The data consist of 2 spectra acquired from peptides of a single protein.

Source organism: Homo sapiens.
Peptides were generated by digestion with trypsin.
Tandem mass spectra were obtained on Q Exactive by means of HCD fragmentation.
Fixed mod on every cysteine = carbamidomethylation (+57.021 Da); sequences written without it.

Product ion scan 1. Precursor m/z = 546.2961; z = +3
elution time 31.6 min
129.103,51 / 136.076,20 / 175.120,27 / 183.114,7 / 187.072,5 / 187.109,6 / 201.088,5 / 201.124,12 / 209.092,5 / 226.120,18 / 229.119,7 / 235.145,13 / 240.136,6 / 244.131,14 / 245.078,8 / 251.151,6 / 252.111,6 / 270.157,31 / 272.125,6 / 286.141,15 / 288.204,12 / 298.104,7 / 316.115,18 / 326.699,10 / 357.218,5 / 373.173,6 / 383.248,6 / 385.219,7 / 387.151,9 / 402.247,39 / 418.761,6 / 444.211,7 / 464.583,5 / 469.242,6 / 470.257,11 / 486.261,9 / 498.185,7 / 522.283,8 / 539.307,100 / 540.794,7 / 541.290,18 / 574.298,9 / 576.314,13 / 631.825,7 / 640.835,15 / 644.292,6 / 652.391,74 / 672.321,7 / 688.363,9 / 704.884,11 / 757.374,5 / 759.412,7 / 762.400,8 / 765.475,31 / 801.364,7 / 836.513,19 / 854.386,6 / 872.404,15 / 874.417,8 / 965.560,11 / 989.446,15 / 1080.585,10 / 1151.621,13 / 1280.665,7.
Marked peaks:
y1+ 175.120
internal AD 187.072
internal EA 201.088
a2+ 201.124
b2+ 229.119
internal N[+0.9840]K 244.131
internal DE 245.078
internal LH 251.151
internal HN 252.111
y4++ 270.157
y2+ 288.204
internal EAD-H2O 298.104
internal EAD 316.115
y5++ 326.699
b3+ 357.218
internal N[+0.9840]KE 373.173
y3-NH3+ 385.219
internal ADEA 387.151
y3+ 402.247
y7++ 418.761
internal N[+0.9840]KEA 444.211
y12+++ 470.257
b4+ 486.261
y4-NH3+ 522.283
y4+ 539.307
y9++ 540.794
y10++ 576.314
y11-H2O++ 631.825
y11++ 640.835
y5+ 652.391
b6+ 672.321
y12++ 704.884
y13++ 762.400
y6+ 765.475
b7+ 801.364
y7+ 836.513
b8-H2O+ 854.386
b8+ 872.404
y8+ 965.560
y9+ 1080.585
y10+ 1151.621
y11+ 1280.665
Best hit: LN[+0.9840]KEADEALLHNLR 99%

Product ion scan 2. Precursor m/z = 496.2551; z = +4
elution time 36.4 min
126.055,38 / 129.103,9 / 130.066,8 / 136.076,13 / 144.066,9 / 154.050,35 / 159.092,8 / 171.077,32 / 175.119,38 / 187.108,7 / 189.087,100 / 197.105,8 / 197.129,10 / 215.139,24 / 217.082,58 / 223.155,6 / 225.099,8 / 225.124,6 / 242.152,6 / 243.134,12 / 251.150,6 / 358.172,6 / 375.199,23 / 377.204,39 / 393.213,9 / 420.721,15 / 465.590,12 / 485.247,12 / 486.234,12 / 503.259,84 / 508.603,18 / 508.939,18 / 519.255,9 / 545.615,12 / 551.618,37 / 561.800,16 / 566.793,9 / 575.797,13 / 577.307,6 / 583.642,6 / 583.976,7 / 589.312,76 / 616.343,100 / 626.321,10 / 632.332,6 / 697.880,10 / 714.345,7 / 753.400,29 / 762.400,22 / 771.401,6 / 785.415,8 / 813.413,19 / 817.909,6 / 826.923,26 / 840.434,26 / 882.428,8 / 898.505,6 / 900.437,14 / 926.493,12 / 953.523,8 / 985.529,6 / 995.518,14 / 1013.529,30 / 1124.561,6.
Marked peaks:
y1+ 175.119
a2+ 189.087
internal SH-CO 197.105
internal Q[+0.9840]L-CO 215.139
b2+ 217.082
internal HL-CO 223.155
internal SH 225.099
internal LQ 242.152
internal Q[+0.9840]L 243.134
internal HL 251.150
y3-NH3+ 358.172
y3+ 375.199
y6++ 377.204
y7++ 420.721
y12+++ 465.590
y4-H2O+ 485.247
y4-NH3+ 486.234
y4+ 503.259
y13+++ 508.603
y13+++ iso1 508.939
y14+++ 551.618
y15+++ 589.312
y5+ 616.343
y16+++ 632.332
y12++ 697.880
y6+ 753.400
y13++ 762.400
y14++ 826.923
y7+ 840.434
y8+ 953.523
b10-H2O+ 1124.561
Best hit: SQ[+0.9840]LEEGREVLSHLQAQ[+0.9840]R 98%

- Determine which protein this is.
  Filensin (BFSP1, Q12934).

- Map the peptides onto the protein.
  LNKEADEALLHNLR (144-157), SQLEEGREVLSHLQAQR (223-239).

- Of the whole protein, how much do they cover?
  31 of 665 residues covered (5%).